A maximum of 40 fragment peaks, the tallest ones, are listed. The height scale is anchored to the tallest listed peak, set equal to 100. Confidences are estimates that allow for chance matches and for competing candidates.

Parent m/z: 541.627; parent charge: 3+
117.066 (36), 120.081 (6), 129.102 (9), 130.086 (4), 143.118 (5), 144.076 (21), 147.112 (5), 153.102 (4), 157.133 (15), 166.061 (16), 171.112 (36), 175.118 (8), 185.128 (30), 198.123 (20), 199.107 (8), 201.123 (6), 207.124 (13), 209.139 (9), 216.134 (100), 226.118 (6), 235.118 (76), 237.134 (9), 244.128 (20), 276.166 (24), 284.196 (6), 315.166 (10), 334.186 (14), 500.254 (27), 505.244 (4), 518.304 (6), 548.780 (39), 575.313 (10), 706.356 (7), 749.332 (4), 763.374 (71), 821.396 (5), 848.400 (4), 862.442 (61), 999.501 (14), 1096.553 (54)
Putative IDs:
1) [Carbamidomethyl]-SVALVPHVGMGLETR	likely, 65%
Precursor neutral mass: 1621.859 Da
Annotation:
mz,ion
216.134,a2
235.118,internal PH
763.374,y7
862.442,y8
1096.553,y10
548.780,y10 2+
117.066,a1
171.112,internal VA
185.128,internal AL
500.254,y9 2+
276.166,y2
244.128,b2
157.133,internal AL-CO
999.501,y9
334.186,internal VPH
207.124,internal PH-CO
575.313,y5
315.166,b3
237.134,internal HV
209.139,internal HV-CO
175.118,y1
706.356,y6
226.118,b2-H2O
284.196,internal VAL
143.118,internal VA-CO

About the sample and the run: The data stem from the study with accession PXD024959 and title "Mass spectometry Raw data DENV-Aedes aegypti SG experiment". The study's record names Aedes aegypti and Dengue virus. Enzyme: trypsin.